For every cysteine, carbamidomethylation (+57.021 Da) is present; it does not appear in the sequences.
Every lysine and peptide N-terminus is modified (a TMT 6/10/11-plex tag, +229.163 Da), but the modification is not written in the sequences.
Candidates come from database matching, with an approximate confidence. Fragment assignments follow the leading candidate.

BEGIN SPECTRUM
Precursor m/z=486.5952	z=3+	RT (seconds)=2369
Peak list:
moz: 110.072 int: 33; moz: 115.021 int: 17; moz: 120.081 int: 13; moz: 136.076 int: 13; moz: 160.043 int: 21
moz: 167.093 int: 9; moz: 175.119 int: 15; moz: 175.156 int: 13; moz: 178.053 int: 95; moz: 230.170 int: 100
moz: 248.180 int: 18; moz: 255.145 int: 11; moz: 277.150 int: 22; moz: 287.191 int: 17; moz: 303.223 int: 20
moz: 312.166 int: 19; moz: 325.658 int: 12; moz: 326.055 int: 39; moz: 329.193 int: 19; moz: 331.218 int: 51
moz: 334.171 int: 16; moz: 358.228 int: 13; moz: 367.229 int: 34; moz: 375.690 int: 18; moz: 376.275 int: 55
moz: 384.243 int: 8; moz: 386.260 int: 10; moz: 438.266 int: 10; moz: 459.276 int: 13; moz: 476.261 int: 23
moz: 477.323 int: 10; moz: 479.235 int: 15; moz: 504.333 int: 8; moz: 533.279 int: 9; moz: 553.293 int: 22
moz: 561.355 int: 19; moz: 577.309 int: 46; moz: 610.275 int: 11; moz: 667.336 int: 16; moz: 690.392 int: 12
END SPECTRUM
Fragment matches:
175.119  y1
329.193  y3
476.261  y4
577.309  y5
690.392  y6
367.229  b1
438.266  b2
553.293  b3
277.150  b3(2+)
667.336  b4
334.171  b4(2+)
255.145  y2-NH3
312.166  y3-NH3
325.658  b4-NH3(2+)
375.690  b5-H2O(2+)
110.072  immonium H
120.081  immonium F
230.170  tag ion
Matches:
1. HADNTLTFGPR - confident, 99%
Chemical formula: C61[13C]4H101N18[15N]O19 | Theoretical neutral mass: 1456.7626 Da | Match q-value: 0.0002 | Residues the ladder does not order: G9-P10

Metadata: The protein sample was treated with trypsin for digestion.